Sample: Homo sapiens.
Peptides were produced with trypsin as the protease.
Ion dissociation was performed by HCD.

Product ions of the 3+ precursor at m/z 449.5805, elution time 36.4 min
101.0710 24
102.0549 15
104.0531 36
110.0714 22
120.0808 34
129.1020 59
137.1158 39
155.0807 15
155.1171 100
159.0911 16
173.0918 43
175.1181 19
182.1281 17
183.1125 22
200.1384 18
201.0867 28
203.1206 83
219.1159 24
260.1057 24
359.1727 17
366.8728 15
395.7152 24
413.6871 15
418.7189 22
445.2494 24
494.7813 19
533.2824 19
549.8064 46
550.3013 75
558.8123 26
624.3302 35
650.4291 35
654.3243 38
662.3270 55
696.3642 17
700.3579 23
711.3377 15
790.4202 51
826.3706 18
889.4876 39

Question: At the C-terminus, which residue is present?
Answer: R (arginine).

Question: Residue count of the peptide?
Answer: Number of residues: 11.

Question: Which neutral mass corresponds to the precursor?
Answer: Taking the proton mass 1.00728 off the m/z and then multiplying by 3 gives 1345.720 Da.

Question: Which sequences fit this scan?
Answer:
1. VMQVVKEQVMR (confident, 99%)

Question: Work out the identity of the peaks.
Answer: 101.07: immonium Q; 102.05: immonium E; 104.05: immonium M; 175.12: y1; 260.11: internal-MQ; 359.17: b3; 395.72: y6^2; 445.25: y7^2; 494.78: y8^2; 533.28: y4; 549.81: y9-H2O^2; 550.30: y9-NH3^2; 558.81: y9^2; 624.33: y10^2; 662.33: y5; 790.42: y6; 889.49: y7

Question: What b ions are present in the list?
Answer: b3.

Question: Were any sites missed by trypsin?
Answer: Yes; the enzyme missed 1, after K6.

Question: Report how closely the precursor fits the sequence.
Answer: m/z calculated: 449.5809. Resulting error: -1.0 ppm.

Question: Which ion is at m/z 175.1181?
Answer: mz=175.1181; ion=y1; description=the last residue (R), charge 1+